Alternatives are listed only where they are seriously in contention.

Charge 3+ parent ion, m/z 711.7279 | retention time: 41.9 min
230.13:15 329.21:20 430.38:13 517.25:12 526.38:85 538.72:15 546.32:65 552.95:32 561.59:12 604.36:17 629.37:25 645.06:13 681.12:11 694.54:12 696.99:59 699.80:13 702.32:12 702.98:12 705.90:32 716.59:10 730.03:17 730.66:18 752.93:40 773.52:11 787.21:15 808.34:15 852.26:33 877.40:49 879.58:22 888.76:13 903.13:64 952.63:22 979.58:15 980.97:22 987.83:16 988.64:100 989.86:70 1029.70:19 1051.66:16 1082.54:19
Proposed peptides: not identified
Measured neutral mass: 2132.162 Da

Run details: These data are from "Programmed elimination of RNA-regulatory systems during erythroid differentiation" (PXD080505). The study's record names Homo sapiens and Mus musculus. The proteins were cleaved with trypsin. The fragments were produced by CID. Low-resolution MS/MS; allow 0.5 m/z on fragment masses.